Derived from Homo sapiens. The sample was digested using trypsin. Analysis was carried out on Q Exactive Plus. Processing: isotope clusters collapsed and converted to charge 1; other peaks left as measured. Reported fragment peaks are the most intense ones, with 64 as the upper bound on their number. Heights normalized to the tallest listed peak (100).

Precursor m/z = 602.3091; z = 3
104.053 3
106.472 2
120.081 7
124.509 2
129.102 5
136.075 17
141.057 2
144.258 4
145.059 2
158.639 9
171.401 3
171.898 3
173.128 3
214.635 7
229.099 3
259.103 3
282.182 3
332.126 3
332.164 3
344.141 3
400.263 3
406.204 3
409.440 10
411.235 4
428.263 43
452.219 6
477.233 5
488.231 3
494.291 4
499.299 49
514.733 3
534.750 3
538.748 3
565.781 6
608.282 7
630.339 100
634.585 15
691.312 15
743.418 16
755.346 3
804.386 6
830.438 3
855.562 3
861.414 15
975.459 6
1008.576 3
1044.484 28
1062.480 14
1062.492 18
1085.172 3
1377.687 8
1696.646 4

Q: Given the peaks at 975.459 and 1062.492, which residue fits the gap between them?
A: The separation is 87.033, consistent with serine (S) at residue mass 87.032.

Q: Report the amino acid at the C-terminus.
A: Arginine, i.e. R.

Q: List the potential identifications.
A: QRENYLGNSLMAPVGR (confidence 0.99)

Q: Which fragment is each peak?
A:
m/z 428.263: y4
m/z 214.635: y4(2+)
m/z 499.299: y5
m/z 630.339: y6
m/z 743.418: y7
m/z 830.438: y8
m/z 691.312: b5
m/z 804.386: b6
m/z 861.414: b7
m/z 975.459: b8
m/z 488.231: b8(2+)
m/z 1062.492: b9
m/z 411.235: y4-NH3
m/z 1044.484: b9-H2O
m/z 259.103: internal GNS
m/z 332.164: internal SLM
m/z 104.053: Imm-M
m/z 136.075: Imm-Y